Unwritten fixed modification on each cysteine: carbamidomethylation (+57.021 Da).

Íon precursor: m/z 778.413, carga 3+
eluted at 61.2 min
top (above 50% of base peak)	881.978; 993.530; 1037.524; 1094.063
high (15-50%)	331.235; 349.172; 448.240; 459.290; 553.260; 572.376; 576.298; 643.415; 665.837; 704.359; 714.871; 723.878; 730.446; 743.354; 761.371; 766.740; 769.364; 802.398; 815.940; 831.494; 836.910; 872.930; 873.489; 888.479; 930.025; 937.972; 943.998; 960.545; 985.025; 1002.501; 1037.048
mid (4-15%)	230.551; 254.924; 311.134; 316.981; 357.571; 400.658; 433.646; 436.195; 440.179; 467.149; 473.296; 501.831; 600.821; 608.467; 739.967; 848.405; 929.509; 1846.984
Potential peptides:
1) EAQEIYNIVLEAETSAIQAIK (90%)
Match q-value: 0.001 | Organism: Staphylococcus aureus | Order not shown by the fragments: E1-I5, Y6-A12, A19-K21
Peak identities: 331.235 y3+ +AIK, 459.290 y4+ +Q, 572.376 y5+ +I, 643.415 y6+ +A, 730.446 y7+ +S, 831.494 y8+ +T, 960.545 y9+ +E, 881.978 y16++, 311.134 b3-H2O+, 440.179 b4-H2O+, 553.260 b5-H2O+

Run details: Material from Staphylococcus aureus was analysed. The protein sample was treated with trypsin for digestion. Run on LTQ Orbitrap, fragmented with CID.